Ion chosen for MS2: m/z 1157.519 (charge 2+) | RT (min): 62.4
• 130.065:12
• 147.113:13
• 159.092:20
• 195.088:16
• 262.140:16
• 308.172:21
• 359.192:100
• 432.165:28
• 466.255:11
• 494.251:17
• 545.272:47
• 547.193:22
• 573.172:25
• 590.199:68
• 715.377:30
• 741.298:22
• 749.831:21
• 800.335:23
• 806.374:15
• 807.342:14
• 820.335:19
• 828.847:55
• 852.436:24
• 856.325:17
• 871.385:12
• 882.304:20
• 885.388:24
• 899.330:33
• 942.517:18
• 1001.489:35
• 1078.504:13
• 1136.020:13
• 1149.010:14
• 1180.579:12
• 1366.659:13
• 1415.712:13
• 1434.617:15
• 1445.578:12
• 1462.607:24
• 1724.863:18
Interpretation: (carb)-DC(cam)RDPPDYWTIHGLWPDK [99%]
PTMs: carbamylation on the N-terminus and carbamidomethylation on C2; Elemental formula: C104H144N28O31S; Theoretical neutral mass: 2313.0273 Da; Explained intensity: 73%; Cleavages seen: 10 of 17; Taxon: Homo sapiens; Observed mass: 2313.023 Da; Order not fixed by the main ion series: C2-D4, P5-D7, Y8-I11
Annotation: 147.113 = y1, 159.092 = imm(W), 195.088 = internal HG, 262.140 = y2, 308.172 = internal IHG, 359.192 = y3, 432.165 = internal C(cam)RD, 494.251 = internal HGLW, 545.272 = y4, 573.172 = b4-NH3, 590.199 = b4, 715.377 = y6, 800.335 = b12^2+, 820.335 = b13-NH3^2+, 828.847 = b13^2+, 852.436 = y7, 882.304 = b7-NH3, 885.388 = b14^2+, 899.330 = b7, 1078.504 = y17^2+, 1149.010 = prec-NH3^2+, 1415.712 = y11, 1434.617 = a11, 1445.578 = b11-NH3, 1462.607 = b11

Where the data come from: Biological source: Homo sapiens. Recorded for this sample: clinical group: histologically normal; time: adult; material: CD4+ T cells; extract: basic reversed-phase peptide fractionation; method: basic reversed-phase fractionation, LTQ Orbitrap Elite; fraction: 21. Dissociation method: HCD.